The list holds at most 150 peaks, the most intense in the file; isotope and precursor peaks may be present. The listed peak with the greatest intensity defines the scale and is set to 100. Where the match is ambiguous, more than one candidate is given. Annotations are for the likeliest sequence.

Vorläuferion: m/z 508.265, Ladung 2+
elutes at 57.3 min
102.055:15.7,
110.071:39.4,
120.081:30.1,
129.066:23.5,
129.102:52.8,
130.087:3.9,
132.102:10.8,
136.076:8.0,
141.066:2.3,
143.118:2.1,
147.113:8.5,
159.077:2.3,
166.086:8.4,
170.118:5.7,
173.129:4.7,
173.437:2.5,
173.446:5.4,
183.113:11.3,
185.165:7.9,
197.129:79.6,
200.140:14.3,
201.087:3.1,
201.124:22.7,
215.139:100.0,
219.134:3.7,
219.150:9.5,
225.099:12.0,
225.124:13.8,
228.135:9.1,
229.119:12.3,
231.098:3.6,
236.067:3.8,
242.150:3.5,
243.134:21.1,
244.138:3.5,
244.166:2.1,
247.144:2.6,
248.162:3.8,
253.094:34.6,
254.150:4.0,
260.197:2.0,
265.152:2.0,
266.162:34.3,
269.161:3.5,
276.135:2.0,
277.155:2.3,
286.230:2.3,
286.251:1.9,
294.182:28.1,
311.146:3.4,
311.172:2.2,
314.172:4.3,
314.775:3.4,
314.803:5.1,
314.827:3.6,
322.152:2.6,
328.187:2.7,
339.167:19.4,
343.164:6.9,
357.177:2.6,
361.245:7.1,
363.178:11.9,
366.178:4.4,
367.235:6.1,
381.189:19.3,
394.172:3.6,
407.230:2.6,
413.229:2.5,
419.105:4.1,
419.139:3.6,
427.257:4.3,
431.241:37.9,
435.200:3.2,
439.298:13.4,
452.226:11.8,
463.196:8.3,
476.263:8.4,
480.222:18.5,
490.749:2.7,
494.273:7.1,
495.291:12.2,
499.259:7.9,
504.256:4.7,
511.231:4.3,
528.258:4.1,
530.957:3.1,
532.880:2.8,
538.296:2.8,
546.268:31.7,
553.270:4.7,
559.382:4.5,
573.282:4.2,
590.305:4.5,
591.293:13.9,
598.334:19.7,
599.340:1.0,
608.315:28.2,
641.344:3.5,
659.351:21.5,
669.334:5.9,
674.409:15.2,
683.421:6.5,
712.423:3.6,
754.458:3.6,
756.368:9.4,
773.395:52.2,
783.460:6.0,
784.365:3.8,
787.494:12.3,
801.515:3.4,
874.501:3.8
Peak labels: y1 = 166.086 | y2 = 294.182 | y3 = 431.241 | y4 = 546.268 | y5 = 659.351 | y6 = 773.395 | b2 = 243.134 | b3 = 357.177 | y2-17 = 277.155 | y3-18 = 413.229 | y4-18 = 528.258 | y5-18 = 641.344 | y6-17 = 756.368 | b2-18 = 225.124 | b3-18 = 339.167 | a1 = 102.055 | a2 = 215.139 | precursor-18^2 = 499.259 | int NID = 343.164 | int IDH = 366.178 | int DHK = 381.189 | int NIDH = 480.222 | int IDHK = 494.273 | Imm-H = 110.071 | Imm-F = 120.081 | b2+i = 244.138
Leading candidate: EINIDHKF
Certainty: 99%
Other contenders: none in contention
Modified residues: none
Share of listed intensity explained: 42%
Protein match: Vigilin (HDLBP, Q00341)
Residues: 439-446
Taxon: Homo sapiens

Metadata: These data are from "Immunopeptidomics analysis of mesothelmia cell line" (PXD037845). This one is from Homo sapiens. There was no protease digestion in this experiment. Instrument for these spectra: Orbitrap Fusion.